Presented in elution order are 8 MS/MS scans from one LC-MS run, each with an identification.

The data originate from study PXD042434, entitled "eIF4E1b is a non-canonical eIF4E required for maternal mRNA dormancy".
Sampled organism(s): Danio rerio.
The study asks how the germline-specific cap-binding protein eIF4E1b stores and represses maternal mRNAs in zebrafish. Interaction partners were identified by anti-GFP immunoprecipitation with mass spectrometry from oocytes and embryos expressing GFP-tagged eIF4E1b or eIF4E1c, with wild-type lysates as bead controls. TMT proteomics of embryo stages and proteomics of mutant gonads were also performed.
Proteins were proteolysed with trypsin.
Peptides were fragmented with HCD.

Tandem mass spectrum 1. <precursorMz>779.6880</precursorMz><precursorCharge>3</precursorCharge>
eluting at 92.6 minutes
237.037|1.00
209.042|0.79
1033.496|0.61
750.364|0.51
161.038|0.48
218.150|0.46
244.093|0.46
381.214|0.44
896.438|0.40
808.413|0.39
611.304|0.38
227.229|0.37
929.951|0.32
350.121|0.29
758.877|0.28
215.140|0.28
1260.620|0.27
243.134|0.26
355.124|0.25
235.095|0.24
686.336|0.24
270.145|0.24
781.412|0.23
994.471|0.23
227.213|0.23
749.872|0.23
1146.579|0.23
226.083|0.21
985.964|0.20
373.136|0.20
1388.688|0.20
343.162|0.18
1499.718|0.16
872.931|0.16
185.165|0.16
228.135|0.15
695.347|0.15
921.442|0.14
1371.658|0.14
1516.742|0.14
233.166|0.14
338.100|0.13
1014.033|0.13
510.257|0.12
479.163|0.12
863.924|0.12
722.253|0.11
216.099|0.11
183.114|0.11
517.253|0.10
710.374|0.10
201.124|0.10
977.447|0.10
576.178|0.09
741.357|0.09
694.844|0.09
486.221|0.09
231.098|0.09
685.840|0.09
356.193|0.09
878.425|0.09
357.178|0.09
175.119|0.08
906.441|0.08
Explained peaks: 237.037 = b2; 209.042 = a2; 1033.496 = y9; 750.364 = y13-NH3²⁺; 218.150 = y2; 244.093 = int(EN); 381.214 = y3; 896.438 = y8; 808.413 = y14²⁺; 611.304 = y5; 929.951 = y16²⁺; 350.121 = b3; 758.877 = y13²⁺; 215.140 = int(IE-CO); 1260.620 = y11; 243.134 = int(IE); 355.124 = int(ENE-H2O); 686.336 = y12-NH3²⁺; 781.412 = y7; 994.471 = y17²⁺; 749.872 = y13-H2O²⁺; 1146.579 = y10; 226.083 = int(EN-H2O); 985.964 = y17-NH3²⁺; 373.136 = int(ENE); 1388.688 = y12; 343.162 = int(NEV); 1499.718 = y13-NH3; 872.931 = y15²⁺; 228.135 = int(VQ); 695.347 = y12²⁺ iso1; 921.442 = y16-NH3²⁺; 1371.658 = y12-NH3; 1516.742 = y13; 510.257 = y4; 479.163 = b4; 863.924 = y15-H2O²⁺; 722.253 = b6; 216.099 = int(EN-CO); 517.253 = y9²⁺; 710.374 = y6; 201.124 = y2-NH3; 576.178 = b5-NH3; 694.844 = y12²⁺; 486.221 = int(IENE); 231.098 = int(TE); 685.840 = y12-H2O²⁺; 356.193 = int(VQQ); 878.425 = y8-H2O; 357.178 = int(IEN)
Leading candidate: SC[+45.9877]IENEVQQNLHDAVTEYAK
Estimated confidence: 0.90

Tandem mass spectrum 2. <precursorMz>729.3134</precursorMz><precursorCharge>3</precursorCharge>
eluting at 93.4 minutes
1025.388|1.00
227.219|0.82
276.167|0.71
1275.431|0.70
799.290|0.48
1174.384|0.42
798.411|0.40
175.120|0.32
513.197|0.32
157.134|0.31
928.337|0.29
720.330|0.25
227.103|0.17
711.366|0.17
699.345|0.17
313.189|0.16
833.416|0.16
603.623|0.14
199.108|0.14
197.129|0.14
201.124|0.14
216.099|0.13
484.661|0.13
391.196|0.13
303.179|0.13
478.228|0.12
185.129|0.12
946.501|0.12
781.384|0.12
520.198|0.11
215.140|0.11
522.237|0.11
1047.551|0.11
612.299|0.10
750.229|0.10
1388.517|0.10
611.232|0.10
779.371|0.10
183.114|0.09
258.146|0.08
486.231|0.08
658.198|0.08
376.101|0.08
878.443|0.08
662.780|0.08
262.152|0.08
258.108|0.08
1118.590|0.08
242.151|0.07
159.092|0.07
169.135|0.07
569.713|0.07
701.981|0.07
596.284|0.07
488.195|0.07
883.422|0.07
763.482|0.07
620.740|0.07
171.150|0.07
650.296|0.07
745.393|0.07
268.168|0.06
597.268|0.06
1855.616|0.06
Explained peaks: 1025.388 = y8; 276.167 = y2; 1275.431 = y10; 799.290 = y6; 1174.384 = y9; 798.411 = b8; 175.120 = y1; 513.197 = y8²⁺; 157.134 = a2; 928.337 = y7; 227.103 = int(PE); 699.345 = b7; 313.189 = b3; 199.108 = int(PE-CO); 197.129 = int(IT-H2O); 216.099 = int(QS); 391.196 = y3; 185.129 = b2; 781.384 = b8-NH3; 215.140 = int(IT); 522.237 = y4; 750.229 = int(PEC[+45.9877]QMD); 1388.517 = y11; 376.101 = int(C[+45.9877]PE); 242.151 = int(LQ); 650.296 = y5
Leading candidate: ALQSQGNVITC[+45.9877]PEC[+45.9877]QMDTR
Estimated confidence: 0.90

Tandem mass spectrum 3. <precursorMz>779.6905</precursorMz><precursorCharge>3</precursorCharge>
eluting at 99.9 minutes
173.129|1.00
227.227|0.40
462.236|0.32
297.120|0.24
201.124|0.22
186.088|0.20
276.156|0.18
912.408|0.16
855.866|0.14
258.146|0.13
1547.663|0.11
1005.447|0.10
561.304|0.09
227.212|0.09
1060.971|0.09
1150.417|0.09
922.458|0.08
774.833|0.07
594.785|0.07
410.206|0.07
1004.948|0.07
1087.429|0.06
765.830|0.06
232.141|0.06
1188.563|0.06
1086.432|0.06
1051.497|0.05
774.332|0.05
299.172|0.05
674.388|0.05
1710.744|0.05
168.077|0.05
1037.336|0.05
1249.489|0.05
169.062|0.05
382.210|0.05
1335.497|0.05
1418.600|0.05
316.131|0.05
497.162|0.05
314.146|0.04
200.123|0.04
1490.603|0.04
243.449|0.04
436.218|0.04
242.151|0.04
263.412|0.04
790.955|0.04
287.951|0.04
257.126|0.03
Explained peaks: 173.129 = a2; 462.236 = y3; 201.124 = b2; 186.088 = int(QG); 276.156 = y2; 912.408 = y14²⁺; 855.866 = y13²⁺; 258.146 = y2-H2O; 1547.663 = y12; 1005.447 = y16²⁺ iso1; 561.304 = y4; 922.458 = y7; 774.833 = y12²⁺ iso1; 594.785 = y9²⁺; 1004.948 = y16²⁺; 765.830 = y12-NH3²⁺; 1188.563 = y9; 1051.497 = y8; 774.332 = y12²⁺; 299.172 = int(LQG); 674.388 = y5; 1710.744 = y13; 1418.600 = y11; 316.131 = int(WE); 497.162 = int(EDDH); 314.146 = int(QGQ); 242.151 = int(LQ)
Leading candidate: SLQGQLYEDDHEC[+45.9877]VLVWEK
Estimated confidence: 0.90

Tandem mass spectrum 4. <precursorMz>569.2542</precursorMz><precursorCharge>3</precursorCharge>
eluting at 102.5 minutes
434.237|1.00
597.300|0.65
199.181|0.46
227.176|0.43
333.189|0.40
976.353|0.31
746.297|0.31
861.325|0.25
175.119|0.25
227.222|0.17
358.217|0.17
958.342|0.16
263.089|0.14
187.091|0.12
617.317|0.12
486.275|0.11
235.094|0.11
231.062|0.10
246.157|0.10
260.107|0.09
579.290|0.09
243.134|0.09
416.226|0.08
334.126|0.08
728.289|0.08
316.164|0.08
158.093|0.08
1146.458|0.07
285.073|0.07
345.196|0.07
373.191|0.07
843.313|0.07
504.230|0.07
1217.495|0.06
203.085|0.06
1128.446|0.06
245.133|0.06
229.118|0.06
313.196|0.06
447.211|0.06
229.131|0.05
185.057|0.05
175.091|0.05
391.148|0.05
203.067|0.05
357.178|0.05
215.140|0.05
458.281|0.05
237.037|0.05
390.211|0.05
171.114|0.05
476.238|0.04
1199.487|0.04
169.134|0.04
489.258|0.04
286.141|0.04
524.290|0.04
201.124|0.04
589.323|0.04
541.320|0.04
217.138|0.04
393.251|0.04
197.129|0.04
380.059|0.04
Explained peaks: 434.237 = y4; 597.300 = y5; 199.181 = a2; 227.176 = b2; 333.189 = y3; 976.353 = y8; 746.297 = y6; 861.325 = y7; 175.119 = y1; 358.217 = b3; 958.342 = y8-H2O; 263.089 = int(MM); 617.317 = b6; 235.094 = int(MM-CO); 231.062 = int(DD); 246.157 = y2; 260.107 = int(MAG); 579.290 = y5-H2O; 416.226 = y4-H2O; 334.126 = int(MMA); 728.289 = y6-H2O; 316.164 = y3-NH3; 158.093 = y1-NH3; 1146.458 = y10; 373.191 = int(MAGI); 843.313 = y7-H2O; 1217.495 = y11; 203.085 = int(MA); 1128.446 = y10-H2O; 245.133 = int(LM); 229.118 = int(ID); 447.211 = int(LMMA); 229.131 = y2-NH3; 175.091 = int(MA-CO); 391.148 = int(MMAG); 203.067 = int(DD-CO); 357.178 = int(AGID); 171.114 = int(GI); 1199.487 = y11-H2O; 489.258 = b4; 286.141 = int(GID); 201.124 = int(ID-CO); 589.323 = a6; 217.138 = int(LM-CO); 380.059 = int(DDC[+45.9877])
Leading candidate: LLMMAGIDDC[+45.9877]YTSAR
Estimated confidence: 0.90

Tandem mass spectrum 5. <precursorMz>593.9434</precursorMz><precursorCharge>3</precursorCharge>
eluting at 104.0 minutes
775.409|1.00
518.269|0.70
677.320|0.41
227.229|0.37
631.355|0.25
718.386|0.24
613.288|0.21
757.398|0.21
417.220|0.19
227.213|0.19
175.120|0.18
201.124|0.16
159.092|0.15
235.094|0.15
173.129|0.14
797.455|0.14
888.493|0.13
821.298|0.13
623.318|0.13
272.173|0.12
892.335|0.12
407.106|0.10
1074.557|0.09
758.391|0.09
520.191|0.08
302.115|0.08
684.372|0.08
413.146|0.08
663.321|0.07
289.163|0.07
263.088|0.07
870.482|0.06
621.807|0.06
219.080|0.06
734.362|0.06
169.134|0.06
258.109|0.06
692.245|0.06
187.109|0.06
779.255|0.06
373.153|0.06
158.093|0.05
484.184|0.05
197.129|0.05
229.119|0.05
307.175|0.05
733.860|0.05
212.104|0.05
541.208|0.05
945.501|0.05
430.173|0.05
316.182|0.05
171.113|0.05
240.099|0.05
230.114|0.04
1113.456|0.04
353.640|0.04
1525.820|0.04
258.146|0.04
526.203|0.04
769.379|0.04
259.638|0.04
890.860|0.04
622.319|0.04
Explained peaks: 775.409 = y7; 518.269 = y4; 631.355 = y5; 718.386 = y6; 757.398 = y7-H2O; 417.220 = y3; 175.120 = y1; 201.124 = int(SL); 159.092 = imm W; 235.094 = a2; 173.129 = int(SL-CO); 888.493 = y8; 821.298 = b6; 892.335 = b7; 407.106 = int(C[+45.9877]EQ); 1074.557 = y10; 520.191 = b4; 302.115 = int(WD); 289.163 = y2; 263.088 = b2; 870.482 = y8-H2O; 258.109 = int(EQ); 373.153 = int(WDA); 158.093 = y1-NH3; 307.175 = y5-H2O²⁺; 212.104 = int(TQ-H2O); 430.173 = int(QWD); 316.182 = y5²⁺; 171.113 = int(LG); 240.099 = int(EQ-H2O); 230.114 = int(TQ); 258.146 = int(LGS); 259.638 = y4²⁺
Leading candidate: IC[+45.9877]EQWDALGSLTQNR
Estimated confidence: 0.90

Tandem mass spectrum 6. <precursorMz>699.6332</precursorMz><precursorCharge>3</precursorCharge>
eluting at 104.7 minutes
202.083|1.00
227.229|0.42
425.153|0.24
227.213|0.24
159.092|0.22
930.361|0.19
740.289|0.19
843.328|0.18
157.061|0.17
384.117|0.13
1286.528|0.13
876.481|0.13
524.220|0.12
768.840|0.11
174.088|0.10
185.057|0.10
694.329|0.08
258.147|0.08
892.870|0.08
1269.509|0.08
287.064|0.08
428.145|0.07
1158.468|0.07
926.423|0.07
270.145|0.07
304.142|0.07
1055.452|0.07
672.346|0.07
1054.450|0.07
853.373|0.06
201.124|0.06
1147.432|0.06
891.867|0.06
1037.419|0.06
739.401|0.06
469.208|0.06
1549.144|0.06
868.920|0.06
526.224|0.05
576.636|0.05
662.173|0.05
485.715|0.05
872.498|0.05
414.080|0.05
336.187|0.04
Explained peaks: 202.083 = b2; 425.153 = y3; 930.361 = y8; 740.289 = int(PC[+45.9877]HLQD); 843.328 = y7; 384.117 = int(PC[+45.9877]H); 1286.528 = y11; 524.220 = y4; 768.840 = y13²⁺; 174.088 = a2; 185.057 = b2-NH3; 694.329 = y6; 258.147 = y2-H2O; 1269.509 = y11-NH3; 287.064 = int(C[+45.9877]H); 1158.468 = y10; 1055.452 = b9 iso1; 1054.450 = b9; 201.124 = int(IS); 891.867 = y15²⁺; 1037.419 = b9-NH3
Leading candidate: SNIPC[+45.9877]HLQDISC[+45.9877]GLVC[+45.9877]EK
Estimated confidence: 0.90

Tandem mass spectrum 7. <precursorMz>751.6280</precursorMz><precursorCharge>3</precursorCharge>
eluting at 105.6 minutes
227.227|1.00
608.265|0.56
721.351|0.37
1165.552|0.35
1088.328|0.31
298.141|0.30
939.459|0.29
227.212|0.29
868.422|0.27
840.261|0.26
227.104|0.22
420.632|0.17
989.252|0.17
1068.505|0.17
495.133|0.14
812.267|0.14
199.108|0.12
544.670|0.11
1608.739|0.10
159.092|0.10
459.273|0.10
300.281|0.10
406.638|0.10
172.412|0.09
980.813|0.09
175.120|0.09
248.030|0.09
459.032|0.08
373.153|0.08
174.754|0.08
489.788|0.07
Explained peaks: 608.265 = y5; 721.351 = y6; 1165.552 = y10; 1088.328 = b8; 298.141 = int(PEA); 939.459 = y8; 868.422 = y7; 840.261 = b6; 227.104 = int(PE); 420.632 = b6²⁺; 989.252 = b7; 1068.505 = y9; 495.133 = b7²⁺; 812.267 = a6; 199.108 = int(PE-CO); 544.670 = b8²⁺; 159.092 = imm W; 459.273 = y4; 175.120 = y1
Leading candidate: C[+45.9877]DWDHHC[+45.9877]VPEAFIC[+45.9877]NGIR
Estimated confidence: 0.90

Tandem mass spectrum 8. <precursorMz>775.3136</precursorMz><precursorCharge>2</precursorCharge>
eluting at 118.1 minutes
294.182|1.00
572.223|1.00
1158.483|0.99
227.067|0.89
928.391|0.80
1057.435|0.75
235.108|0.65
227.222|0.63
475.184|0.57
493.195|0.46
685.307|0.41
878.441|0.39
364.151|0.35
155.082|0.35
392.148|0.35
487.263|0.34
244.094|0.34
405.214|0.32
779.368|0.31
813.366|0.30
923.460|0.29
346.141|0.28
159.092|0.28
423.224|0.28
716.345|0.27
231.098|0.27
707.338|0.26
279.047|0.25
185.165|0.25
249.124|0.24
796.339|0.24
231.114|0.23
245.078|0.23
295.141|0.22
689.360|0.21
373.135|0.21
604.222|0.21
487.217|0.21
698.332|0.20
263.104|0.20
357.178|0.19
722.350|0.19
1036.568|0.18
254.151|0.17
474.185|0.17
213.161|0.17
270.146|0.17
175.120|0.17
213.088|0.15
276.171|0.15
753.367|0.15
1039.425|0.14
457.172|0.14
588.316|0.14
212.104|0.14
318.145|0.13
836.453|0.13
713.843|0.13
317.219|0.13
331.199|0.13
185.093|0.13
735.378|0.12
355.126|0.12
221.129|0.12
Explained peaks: 294.182 = y2; 572.223 = y4; 1158.483 = y9; 227.067 = b2-H2O; 928.391 = y7; 1057.435 = y8; 235.108 = int(DF-CO); 475.184 = b4-H2O; 493.195 = b4; 685.307 = y5; 364.151 = a3; 392.148 = b3; 244.094 = int(DQ); 405.214 = y3-H2O; 813.366 = y6; 423.224 = y3; 231.098 = int(TE); 279.047 = int(C[+45.9877]E); 249.124 = int(FT); 796.339 = y6-NH3; 231.114 = int(FT-H2O); 245.078 = b2; 373.135 = int(EDQ); 604.222 = b5-H2O; 263.104 = int(DF); 357.178 = int(DQI); 474.185 = int(TEDQ); 213.088 = int(TE-H2O); 276.171 = y2-H2O; 1039.425 = y8-H2O; 355.126 = int(EDQ-H2O); 221.129 = int(FT-CO)
Leading candidate: [+42.0106]-SDFTEDQIC[+45.9877]EFK
Estimated confidence: 0.90